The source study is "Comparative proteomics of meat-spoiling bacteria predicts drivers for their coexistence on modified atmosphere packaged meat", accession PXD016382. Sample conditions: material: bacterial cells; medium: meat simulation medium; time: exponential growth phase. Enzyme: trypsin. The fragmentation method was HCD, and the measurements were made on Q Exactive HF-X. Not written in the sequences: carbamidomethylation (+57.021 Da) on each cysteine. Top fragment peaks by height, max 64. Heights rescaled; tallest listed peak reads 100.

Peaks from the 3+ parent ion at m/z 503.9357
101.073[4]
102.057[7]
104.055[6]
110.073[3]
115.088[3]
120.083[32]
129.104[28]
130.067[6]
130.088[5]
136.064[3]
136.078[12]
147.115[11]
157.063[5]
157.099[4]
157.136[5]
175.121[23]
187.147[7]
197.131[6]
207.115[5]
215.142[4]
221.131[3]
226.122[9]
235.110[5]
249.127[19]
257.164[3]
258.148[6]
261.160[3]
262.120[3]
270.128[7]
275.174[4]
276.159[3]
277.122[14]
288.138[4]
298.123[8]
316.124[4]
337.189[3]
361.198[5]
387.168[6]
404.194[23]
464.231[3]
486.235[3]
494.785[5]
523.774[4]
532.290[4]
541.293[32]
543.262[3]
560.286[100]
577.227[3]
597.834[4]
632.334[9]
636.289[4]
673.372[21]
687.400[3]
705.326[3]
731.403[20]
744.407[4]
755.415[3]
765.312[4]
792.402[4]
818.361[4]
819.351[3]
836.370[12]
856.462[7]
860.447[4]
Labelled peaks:
  147.115 y1
  275.174 y2
  755.415 y6
  856.462 y7
  541.293 y9(2+)
  361.198 y9(3+)
  597.834 y10(2+)
  129.104 y1-H2O
  130.088 y1-NH3
  257.164 y2-H2O
  258.148 y2-NH3
  532.290 y9-H2O(2+)
  298.123 b2-H2O
  102.057 a1
  288.138 a2
  101.073 immonium Q
  110.073 immonium H
Possible peptides:
- EWLPQTHITEQK 99%
Mods: none
Formula: C68H104N18O21
Monoisotopic mass: 1508.7623 Da
Precursor error: +15.2 ppm
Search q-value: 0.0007
Stretches of unproven order: E1-W2, P4-Q5, H7-E10